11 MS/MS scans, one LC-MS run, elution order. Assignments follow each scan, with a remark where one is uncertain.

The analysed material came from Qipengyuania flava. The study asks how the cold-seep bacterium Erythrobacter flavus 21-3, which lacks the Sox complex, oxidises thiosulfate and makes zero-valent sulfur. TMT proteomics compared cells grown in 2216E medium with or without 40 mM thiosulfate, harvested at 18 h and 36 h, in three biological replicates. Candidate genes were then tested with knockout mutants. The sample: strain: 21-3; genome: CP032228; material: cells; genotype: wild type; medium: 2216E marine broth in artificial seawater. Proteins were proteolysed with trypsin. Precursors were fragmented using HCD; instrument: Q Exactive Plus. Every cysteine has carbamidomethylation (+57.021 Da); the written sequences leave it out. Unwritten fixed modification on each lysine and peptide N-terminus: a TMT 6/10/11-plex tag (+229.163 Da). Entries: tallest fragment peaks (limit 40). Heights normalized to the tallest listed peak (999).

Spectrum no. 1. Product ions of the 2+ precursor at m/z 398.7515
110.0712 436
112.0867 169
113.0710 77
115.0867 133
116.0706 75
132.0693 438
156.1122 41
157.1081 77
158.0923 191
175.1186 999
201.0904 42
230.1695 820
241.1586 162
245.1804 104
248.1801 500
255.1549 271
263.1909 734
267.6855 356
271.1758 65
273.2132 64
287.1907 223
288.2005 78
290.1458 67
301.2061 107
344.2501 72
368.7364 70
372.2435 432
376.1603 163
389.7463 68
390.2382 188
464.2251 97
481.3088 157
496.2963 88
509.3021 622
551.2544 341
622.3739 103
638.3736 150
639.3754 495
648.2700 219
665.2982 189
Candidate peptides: no peptide assigned
Neutral mass: 795.488 Da

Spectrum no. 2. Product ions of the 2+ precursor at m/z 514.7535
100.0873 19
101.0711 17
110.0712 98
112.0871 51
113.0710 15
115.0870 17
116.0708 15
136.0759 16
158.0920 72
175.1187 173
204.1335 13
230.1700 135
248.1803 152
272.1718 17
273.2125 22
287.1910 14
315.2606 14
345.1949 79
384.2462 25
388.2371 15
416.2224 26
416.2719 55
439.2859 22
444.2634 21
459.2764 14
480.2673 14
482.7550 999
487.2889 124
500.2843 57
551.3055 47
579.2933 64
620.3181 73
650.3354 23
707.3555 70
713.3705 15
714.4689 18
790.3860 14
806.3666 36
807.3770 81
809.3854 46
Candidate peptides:
1) DAYAGM[Oxidation]R: 85%
Intensity explained: 65%
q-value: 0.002
Neutral mass: 1027.492 Da
Fragment ions: y(1)+ +R at 175.1187, b(1)+ +D at 345.1949, b(3)+ +AY at 579.2933, b(4)+ +A at 650.3354, b(5)+ +G at 707.3555, y(1)-NH3+ at 158.0920, y(6)-CH4SO+ at 620.3181, a(2)+ at 388.2371, a(3)+ at 551.3055, p-CH4SO++ at 482.7550, Imm-R-NH3 at 112.0871, Imm-Y at 136.0759, tag ion at 230.1700

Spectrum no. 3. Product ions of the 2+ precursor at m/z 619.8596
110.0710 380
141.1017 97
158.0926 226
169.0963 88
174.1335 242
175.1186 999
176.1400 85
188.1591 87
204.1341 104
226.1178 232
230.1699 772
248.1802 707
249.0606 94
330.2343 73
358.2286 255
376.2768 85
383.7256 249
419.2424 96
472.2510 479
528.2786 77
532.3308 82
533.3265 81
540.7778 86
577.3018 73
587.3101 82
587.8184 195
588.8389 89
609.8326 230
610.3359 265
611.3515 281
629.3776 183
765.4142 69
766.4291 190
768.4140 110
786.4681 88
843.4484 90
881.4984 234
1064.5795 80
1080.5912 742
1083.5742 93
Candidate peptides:
1) QLGTHAVQR: 80%
Neutral mass: 1237.705 Da
Fragment ions: y(1)+ +R at 175.1186, y(5)+ at 610.3359, y(7)+ +GT at 768.4140, y(8)+ +L at 881.4984, b(1)+ +Q at 358.2286, b(4)+ +LGT at 629.3776, b(5)+ +H at 766.4291, b(5)++ at 383.7256, b(6)++ +A at 419.2424, y(1)-NH3+ at 158.0926, a(1)+ at 330.2343, p-NH3++ at 611.3515, Imm-H at 110.0710, tag ion at 230.1699

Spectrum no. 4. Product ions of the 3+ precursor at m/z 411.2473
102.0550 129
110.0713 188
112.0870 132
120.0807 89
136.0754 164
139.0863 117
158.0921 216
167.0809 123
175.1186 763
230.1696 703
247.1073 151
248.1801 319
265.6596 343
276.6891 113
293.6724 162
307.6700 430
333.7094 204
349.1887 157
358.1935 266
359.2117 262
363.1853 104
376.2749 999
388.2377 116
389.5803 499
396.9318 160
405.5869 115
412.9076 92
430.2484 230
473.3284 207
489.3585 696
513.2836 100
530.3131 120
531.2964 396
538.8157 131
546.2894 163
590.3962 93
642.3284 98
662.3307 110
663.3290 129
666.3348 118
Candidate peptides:
1) EPASELK: 45%
Neutral mass: 1230.720 Da
Fragment ions: y(1)+ +K at 376.2749, y(2)+ +L at 489.3585, b(1)+ +E at 359.2117, Imm-E at 102.0550, tag ion at 230.1696

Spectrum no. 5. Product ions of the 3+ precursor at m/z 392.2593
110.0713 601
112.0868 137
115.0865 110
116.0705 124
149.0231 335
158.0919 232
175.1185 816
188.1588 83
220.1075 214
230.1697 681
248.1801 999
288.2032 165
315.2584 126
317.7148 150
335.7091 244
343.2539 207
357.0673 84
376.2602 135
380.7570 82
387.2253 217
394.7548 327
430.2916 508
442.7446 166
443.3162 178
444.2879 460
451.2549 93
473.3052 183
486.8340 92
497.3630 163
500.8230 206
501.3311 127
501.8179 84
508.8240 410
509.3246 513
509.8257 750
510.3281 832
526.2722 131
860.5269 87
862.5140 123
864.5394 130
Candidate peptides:
1) GKGSVIR: 55%
Neutral mass: 1173.756 Da
Fragment ions: y(1)+ +R at 175.1185, y(2)+ +I at 288.2032, b(4)++ at 394.7548, b(5)++ +V at 444.2879, y(1)-NH3+ at 158.0919, Imm-R-NH3 at 112.0868, tag ion at 230.1697

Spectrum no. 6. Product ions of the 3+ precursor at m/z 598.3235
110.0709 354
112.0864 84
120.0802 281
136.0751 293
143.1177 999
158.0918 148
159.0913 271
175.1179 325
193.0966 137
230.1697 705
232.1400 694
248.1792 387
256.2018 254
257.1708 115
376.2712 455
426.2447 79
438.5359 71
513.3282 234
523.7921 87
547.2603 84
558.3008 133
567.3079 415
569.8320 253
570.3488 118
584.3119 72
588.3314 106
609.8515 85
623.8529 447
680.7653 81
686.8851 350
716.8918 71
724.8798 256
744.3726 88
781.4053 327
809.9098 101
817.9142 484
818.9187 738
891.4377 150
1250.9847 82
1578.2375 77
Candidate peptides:
1) DKASGESLWEGR: 90%
Intensity explained: 40%
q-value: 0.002
Neutral mass: 1791.949 Da
Fragment ions: y(1)+ +R at 175.1179, y(2)+ +G at 232.1400, y(4)+ +WE at 547.2603, y(11)++ at 724.8798, b(6)++ at 523.7921, b(7)++ +S at 567.3079, b(8)++ +L at 623.8529, b(9)++ +W at 716.8918, b(10)++ +E at 781.4053, b(11)++ +G at 809.9098, y(1)-NH3+ at 158.0918, b(7)-H2O++ at 558.3008, Imm-R-NH3 at 112.0864, Imm-W at 159.0913, tag ion at 230.1697

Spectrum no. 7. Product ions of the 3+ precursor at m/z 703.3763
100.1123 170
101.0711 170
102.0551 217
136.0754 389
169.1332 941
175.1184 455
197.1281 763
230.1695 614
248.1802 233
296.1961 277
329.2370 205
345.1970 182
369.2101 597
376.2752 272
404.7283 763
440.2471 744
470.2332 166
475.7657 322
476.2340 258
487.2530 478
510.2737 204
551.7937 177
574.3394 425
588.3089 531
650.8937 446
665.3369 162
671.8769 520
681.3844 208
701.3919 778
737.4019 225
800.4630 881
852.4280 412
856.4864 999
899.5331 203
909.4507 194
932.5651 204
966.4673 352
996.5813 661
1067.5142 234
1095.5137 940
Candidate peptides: unknown
Neutral mass: 2107.107 Da

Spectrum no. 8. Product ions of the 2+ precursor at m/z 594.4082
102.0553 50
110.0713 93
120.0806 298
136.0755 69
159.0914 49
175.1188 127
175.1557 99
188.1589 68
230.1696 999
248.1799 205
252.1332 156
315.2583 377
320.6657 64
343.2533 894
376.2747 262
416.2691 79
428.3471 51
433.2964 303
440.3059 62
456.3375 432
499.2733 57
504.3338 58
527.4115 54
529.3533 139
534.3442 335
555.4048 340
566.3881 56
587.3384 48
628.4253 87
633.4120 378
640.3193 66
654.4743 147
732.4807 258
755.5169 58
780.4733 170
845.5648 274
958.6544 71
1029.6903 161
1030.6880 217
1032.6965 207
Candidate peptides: unassigned
Neutral mass: 1186.802 Da

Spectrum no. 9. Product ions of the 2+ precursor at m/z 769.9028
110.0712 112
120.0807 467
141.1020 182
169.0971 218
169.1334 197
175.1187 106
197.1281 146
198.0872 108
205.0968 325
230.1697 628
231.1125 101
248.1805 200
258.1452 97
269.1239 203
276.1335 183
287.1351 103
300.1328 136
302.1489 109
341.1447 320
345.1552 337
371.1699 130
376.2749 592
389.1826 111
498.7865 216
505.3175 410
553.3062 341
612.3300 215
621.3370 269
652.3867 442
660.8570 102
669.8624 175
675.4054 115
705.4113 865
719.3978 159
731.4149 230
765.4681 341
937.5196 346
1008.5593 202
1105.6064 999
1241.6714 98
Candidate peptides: none found
Neutral mass: 1537.791 Da

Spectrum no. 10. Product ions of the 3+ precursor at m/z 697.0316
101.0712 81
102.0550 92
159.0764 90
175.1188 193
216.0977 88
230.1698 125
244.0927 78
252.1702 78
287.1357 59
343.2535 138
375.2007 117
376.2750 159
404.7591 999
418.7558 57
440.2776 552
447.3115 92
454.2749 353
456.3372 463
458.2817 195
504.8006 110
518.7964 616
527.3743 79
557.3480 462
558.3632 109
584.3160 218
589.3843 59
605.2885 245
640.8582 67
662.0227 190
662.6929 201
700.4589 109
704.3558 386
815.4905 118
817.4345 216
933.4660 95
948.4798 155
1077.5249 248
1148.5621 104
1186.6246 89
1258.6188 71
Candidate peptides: none found
Neutral mass: 2088.073 Da

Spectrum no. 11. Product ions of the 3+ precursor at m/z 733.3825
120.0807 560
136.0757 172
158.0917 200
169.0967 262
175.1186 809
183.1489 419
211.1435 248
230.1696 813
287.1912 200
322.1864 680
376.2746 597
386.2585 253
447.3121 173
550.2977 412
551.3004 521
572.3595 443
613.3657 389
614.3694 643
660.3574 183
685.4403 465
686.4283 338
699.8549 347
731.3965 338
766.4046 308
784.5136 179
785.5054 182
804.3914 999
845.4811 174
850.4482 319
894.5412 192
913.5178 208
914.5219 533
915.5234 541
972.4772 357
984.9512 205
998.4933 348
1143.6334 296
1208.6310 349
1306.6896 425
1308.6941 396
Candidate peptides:
1) M[Oxidation]IFEDQLAALENDSK: 25%
2) LLSGPM[Oxidation]DYTPGIFSLEGR: 10%
Neutral mass: 2197.126 Da
Fragment ions, assuming the first: y(1)+ +K at 376.2746, b(4)+ at 766.4046, y(5)-NH3+ at 804.3914, Imm-F at 120.0807, tag ion at 230.1696